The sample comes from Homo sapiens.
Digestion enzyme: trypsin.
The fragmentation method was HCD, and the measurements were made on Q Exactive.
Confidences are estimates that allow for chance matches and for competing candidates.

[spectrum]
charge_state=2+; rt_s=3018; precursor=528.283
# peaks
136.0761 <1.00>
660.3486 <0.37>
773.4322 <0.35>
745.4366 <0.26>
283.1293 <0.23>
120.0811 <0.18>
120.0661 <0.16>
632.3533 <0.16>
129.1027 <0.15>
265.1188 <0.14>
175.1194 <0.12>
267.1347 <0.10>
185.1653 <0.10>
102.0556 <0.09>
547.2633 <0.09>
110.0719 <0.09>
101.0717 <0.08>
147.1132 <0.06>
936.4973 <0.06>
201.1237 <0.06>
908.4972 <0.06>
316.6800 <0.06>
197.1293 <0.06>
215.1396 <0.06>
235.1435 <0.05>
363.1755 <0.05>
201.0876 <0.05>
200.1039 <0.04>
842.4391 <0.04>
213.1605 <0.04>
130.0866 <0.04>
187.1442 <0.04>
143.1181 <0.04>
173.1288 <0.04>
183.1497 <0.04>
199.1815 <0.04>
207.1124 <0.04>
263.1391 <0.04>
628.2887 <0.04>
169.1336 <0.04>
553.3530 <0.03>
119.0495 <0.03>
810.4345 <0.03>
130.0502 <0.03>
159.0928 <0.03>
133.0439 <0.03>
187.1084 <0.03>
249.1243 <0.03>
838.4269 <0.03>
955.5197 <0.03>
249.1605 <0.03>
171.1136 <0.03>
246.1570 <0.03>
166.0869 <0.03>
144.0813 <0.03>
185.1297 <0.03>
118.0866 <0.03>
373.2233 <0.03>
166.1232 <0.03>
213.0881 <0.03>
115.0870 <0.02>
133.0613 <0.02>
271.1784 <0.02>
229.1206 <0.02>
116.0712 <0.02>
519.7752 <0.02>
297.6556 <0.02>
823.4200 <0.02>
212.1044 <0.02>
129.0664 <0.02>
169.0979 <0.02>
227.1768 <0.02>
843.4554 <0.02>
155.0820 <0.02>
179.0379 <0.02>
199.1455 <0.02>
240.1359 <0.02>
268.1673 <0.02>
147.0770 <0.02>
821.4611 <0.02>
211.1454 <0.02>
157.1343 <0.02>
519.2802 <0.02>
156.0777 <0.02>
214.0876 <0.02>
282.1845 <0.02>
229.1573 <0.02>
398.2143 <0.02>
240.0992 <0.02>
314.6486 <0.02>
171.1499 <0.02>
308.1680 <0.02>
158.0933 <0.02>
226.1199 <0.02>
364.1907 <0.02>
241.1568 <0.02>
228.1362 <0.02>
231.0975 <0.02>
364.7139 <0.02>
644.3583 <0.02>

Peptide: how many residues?
Length: 8 residues.

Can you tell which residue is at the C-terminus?
Threonine, written T.

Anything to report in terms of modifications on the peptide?
Nope.

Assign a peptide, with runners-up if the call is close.
#1 FRENLIYT (prob. 98%)

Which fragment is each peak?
{"102.0556": "y1-H2O", "120.0661": "y1", "120.0811": "imm(F)", "136.0761": "imm(Y)", "199.1815": "int LI-CO", "227.1768": "int LI", "228.1362": "int NL", "265.1188": "y2-H2O", "283.1293": "y2", "519.2802": "parent-H2O^2", "547.2633": "b4", "632.3533": "a5", "660.3486": "b5", "745.4366": "a6", "773.4322": "b6", "908.4972": "a7", "936.4973": "b7"}